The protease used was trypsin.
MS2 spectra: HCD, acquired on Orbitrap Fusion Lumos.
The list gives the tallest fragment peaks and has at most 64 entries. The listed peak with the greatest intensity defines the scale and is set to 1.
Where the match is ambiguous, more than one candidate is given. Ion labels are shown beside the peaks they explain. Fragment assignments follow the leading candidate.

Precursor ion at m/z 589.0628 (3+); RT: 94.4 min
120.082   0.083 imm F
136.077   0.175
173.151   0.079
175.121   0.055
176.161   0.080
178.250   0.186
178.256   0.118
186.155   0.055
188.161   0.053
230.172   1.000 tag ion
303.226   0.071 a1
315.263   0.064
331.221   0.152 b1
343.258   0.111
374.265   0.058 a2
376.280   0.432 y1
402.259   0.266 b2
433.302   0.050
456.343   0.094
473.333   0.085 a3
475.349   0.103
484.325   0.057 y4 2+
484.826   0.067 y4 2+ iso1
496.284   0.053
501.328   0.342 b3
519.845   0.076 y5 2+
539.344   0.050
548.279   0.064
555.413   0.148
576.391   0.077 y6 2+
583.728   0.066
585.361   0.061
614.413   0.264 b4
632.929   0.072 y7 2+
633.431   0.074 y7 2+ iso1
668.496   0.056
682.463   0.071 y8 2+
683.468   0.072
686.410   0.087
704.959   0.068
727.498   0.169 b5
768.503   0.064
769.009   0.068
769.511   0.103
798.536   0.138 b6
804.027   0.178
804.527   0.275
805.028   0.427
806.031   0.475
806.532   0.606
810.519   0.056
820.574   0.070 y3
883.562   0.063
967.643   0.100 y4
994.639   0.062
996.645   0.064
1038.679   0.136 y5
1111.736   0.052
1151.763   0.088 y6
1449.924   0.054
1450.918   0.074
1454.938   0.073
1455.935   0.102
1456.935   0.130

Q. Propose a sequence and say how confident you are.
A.
1) (tmt)-TAVILAFSK(tmt)K(tmt) [99%]

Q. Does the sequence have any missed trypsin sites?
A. 1, namely after K9.

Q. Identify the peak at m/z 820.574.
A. The ion y3 gives the peak at m/z 820.574; it corresponds to the last 3 residues (SKK), charge 1+.

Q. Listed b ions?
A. b1, b2, b3, b4, b5 and b6.

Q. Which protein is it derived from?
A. [methyl-Co(III) glycine betaine-specific corrinoid protein]--tetrahydrofolate methyltransferase (mtgA, Q24SP6), residues 150 to 159.